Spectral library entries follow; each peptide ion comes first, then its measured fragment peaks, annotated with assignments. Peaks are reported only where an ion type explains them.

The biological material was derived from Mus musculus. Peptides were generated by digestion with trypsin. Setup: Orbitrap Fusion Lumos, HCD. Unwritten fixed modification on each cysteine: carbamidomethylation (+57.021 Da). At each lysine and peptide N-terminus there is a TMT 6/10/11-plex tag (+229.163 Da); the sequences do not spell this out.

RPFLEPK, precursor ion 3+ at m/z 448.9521
> 120.081(11) "imm. F"
> 193.639(5) "b1(2+)"
> 217.133(5) "PF-CO internal"
> 230.170(49) "cleaved tag"
> 233.652(3) "b2-NH3(2+)"
> 237.168(13) "y2(2+)"
> 245.128(6) "PF internal"
> 315.700(7) "b3(2+)"
> 358.211(4) "PFL internal"
> 372.242(6) "b4(2+)"
> 376.276(53) "y1"
> 386.271(9) "b1"
> 436.763(19) "b5(2+)"
> 466.297(7) "b2-NH3"
> 473.328(100) "y2"
> 485.290(4) "b6(2+)"
> 487.254(2) "PFLE internal"
> 584.361(15) "y3-H2O"
> 602.370(7) "y3"
> 602.402(3) "a3"
> 613.365(61) "b3-NH3"
> 630.392(4) "b3"
> 715.480(7) "a4"
> 726.450(22) "b4-NH3"
> 743.476(8) "b4"
> 844.522(16) "a5"
> 855.492(13) "b5-NH3"
> 862.520(3) "y5"
> 872.518(16) "b5"
> 959.573(7) "y6"
Est. probability: 0.99

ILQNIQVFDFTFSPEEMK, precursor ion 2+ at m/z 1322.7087
> 120.081(6) "imm. F"
> 200.139(3) "NI-CO internal"
> 227.102(4) "PE internal"
> 228.134(5) "NI internal"
> 230.170(100) "cleaved tag"
> 242.150(7) "LQ internal"
> 243.109(2) "QN internal"
> 263.103(3) "FD internal"
> 315.259(36) "a1"
> 343.254(61) "b1"
> 346.139(3) "DFT-H2O internal"
> 356.145(6) "PEE internal"
> 356.193(10) "LQN internal"
> 362.171(2) "VFD internal"
> 364.150(2) "DFT internal"
> 376.276(34) "y1"
> 428.343(6) "a2"
> 443.178(2) "SPEE internal"
> 455.262(3) "NIQV internal"
> 456.338(47) "b2"
> 469.276(2) "LQNI internal"
> 487.185(2) "PEEM internal"
> 507.316(30) "y2"
> 556.402(10) "a3"
> 584.397(45) "b3"
> 618.348(4) "y3-H2O"
> 636.358(21) "y3"
> 670.445(16) "a4"
> 681.413(2) "b4-NH3"
> 698.439(82) "b4"
> 747.392(3) "y4-H2O"
> 765.402(3) "y4"
> 783.528(20) "a5"
> 794.498(2) "b5-NH3"
> 811.523(37) "b5"
> 844.443(3) "y5-H2O"
> 862.453(74) "y5"
> 911.586(12) "a6"
> 922.554(7) "b6-NH3"
> 931.474(3) "y6-H2O"
> 939.581(56) "b6"
> 949.484(35) "y6"
> 1010.654(4) "a7"
> 1021.626(3) "b7-NH3"
> 1038.650(23) "b7"
> 1096.552(14) "y7"
> 1179.584(2) "y8-H2O"
> 1185.718(5) "b8"
> 1186.717(6) "b8+i"
> 1197.599(12) "y8"
> 1283.720(4) "b9-NH3"
> 1284.719(4) "b9-NH3+i"
> 1300.742(15) "b9"
> 1301.746(16) "b9+i"
> 1326.656(3) "y9-H2O"
> 1344.668(13) "y9"
> 1345.672(16) "y9+i"
> 1419.815(2) "a10"
> 1447.807(3) "b10"
> 1448.814(4) "b10+i"
> 1459.693(8) "y10"
> 1548.861(2) "b11"
> 1549.860(4) "b11+i"
> 1589.748(3) "y11-NH3"
> 1606.759(8) "y11"
> 1607.765(13) "y11+i"
> 1705.831(4) "y12"
> 1706.836(5) "y12+i"
> 1816.878(2) "y13-NH3"
Est. probability: 0.99

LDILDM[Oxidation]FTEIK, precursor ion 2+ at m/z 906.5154
> 120.081(4) "imm. F"
> 230.170(35) "cleaved tag"
> 315.259(7) "a1"
> 343.254(9) "b1"
> 376.276(26) "y1"
> 430.286(1) "a2"
> 458.281(59) "b2"
> 489.360(16) "y2"
> 543.371(6) "a3"
> 571.365(19) "b3"
> 600.393(2) "y3-H2O"
> 618.403(11) "y3"
> 656.454(2) "a4"
> 684.449(13) "b4"
> 719.450(10) "y4"
> 771.481(7) "a5"
> 799.476(45) "b5"
> 849.488(1) "y5-NH3"
> 866.518(10) "y5"
> 874.515(100) "precursor-CH4SO(2+)"
> 882.513(11) "b6-CH4SO"
> 946.511(3) "b6"
> 949.555(24) "y6-CH4SO"
> 1013.554(2) "y6"
> 1029.580(7) "b7-CH4SO"
> 1064.582(16) "y7-CH4SO"
> 1093.580(1) "b7"
> 1128.578(2) "y7"
> 1130.628(5) "b8-CH4SO"
> 1177.665(11) "y8-CH4SO"
> 1194.629(1) "b8"
> 1241.659(5) "y8"
> 1259.671(14) "b9-CH4SO"
> 1290.749(11) "y9-CH4SO"
> 1323.668(3) "b9"
> 1354.746(1) "y9"
> 1372.754(6) "b10-CH4SO"
> 1405.776(9) "y10-CH4SO"
Est. probability: 0.99

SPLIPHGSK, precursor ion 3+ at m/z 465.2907
> 183.149(2) "PL-CO internal"
> 195.088(3) "HG internal"
> 207.124(8) "PH-CO internal"
> 211.144(3) "PL internal"
> 230.170(17) "cleaved tag"
> 235.119(14) "PH internal"
> 289.207(4) "a1"
> 292.141(1) "PHG internal"
> 317.202(26) "b1"
> 320.192(3) "y4-H2O(2+)"
> 329.198(23) "y4(2+)"
> 368.719(3) "y5-H2O(2+)"
> 376.276(9) "y1"
> 377.724(3) "y5(2+)"
> 414.255(3) "b2"
> 463.308(15) "y2"
> 499.344(31) "a3"
> 502.319(3) "y3-H2O"
> 520.329(82) "y3"
> 527.339(100) "b3"
> 612.428(20) "a4"
> 639.377(1) "y4-H2O"
> 640.423(50) "b4"
> 657.388(23) "y4"
> 736.431(1) "y5-H2O"
> 754.440(17) "y5"
Est. probability: 0.99

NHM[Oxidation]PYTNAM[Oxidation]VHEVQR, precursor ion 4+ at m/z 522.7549
> 136.076(8) "imm. Y"
> 158.092(2) "y1-NH3"
> 175.119(12) "y1"
> 216.098(5) "TN internal"
> 230.170(9) "cleaved tag"
> 233.128(26) "PY-CO internal"
> 241.140(43) "b2(2+)"
> 261.123(9) "PY internal"
> 265.118(3) "YT internal"
> 267.109(3) "HE internal"
> 269.124(3) "TNA-H2O internal"
> 286.151(4) "y2-NH3"
> 287.135(6) "TNA internal"
> 303.178(8) "y2"
> 314.657(15) "b3(2+)"
> 316.218(8) "a1"
> 333.123(2) "NAM[Oxidation] internal"
> 334.677(15) "y5(2+)"
> 344.161(4) "PYT-H2O internal"
> 344.213(52) "b1"
> 362.171(5) "PYT internal"
> 366.177(3) "VHE internal"
> 402.246(17) "y3"
> 453.277(29) "a2"
> 461.249(3) "y8-CH4SO(2+)"
> 464.245(8) "b2-NH3"
> 476.214(2) "PYTN internal"
> 481.272(100) "b2"
> 493.248(3) "y8(2+)"
> 513.278(3) "y4-H2O"
> 531.288(34) "y4"
> 547.253(3) "PYTNA internal"
> 552.261(4) "b7(2+)"
> 564.309(12) "b3-CH4SO"
> 587.779(5) "b8(2+)"
> 588.281(7) "b8(2+)+i"
> 628.307(10) "b3"
> 651.323(6) "y5-NH3"
> 668.347(49) "y5"
> 730.851(2) "y12(2+)"
> 731.350(3) "y12(2+)+i"
> 767.415(21) "y6"
> 850.451(17) "y7-CH4SO"
> 914.448(5) "y7"
> 921.488(12) "y8-CH4SO"
> 985.486(3) "y8"
> 1035.531(11) "y9-CH4SO"
> 1099.530(4) "y9"
> 1100.534(4) "y9+i"
> 1136.578(13) "y10-CH4SO"
> 1137.581(14) "y10-CH4SO+i"
> 1200.576(3) "y10"
> 1299.641(4) "y11-CH4SO"
Est. probability: 0.99

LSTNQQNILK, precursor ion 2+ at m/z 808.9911
> 230.170(100) "cleaved tag"
> 243.108(3) "NQ internal"
> 315.259(29) "a1"
> 343.254(33) "b1"
> 371.167(3) "NQQ internal"
> 376.276(69) "y1"
> 402.291(3) "a2"
> 430.286(22) "b2"
> 489.360(50) "y2"
> 503.339(9) "a3"
> 513.324(4) "b3-H2O"
> 531.334(17) "b3"
> 602.444(19) "y3"
> 617.383(6) "a4"
> 627.366(3) "b4-H2O"
> 645.377(21) "b4"
> 699.459(5) "y4-NH3"
> 716.486(24) "y4"
> 745.440(14) "a5"
> 773.435(32) "b5"
> 799.985(13) "precursor-H2O(2+)"
> 800.477(45) "precursor-NH3(2+)"
> 827.518(5) "y5-NH3"
> 844.545(19) "y5"
> 873.499(11) "a6"
> 884.469(3) "b6-NH3"
> 901.493(34) "b6"
> 955.577(6) "y6-NH3"
> 972.603(10) "y6"
> 987.541(12) "a7"
> 997.528(3) "b7-H2O"
> 998.509(10) "b7-NH3"
> 1015.536(66) "b7"
> 1069.619(5) "y7-NH3"
> 1086.646(15) "y7"
> 1100.625(18) "a8"
> 1111.594(5) "b8-NH3"
> 1128.620(40) "b8"
> 1170.671(3) "y8-NH3"
> 1187.693(13) "y8"
> 1224.679(7) "b9-NH3"
> 1241.703(25) "b9"
> 1256.720(2) "y9-H2O"
> 1257.698(8) "y9-NH3"
> 1274.724(39) "y9"
Est. probability: 0.99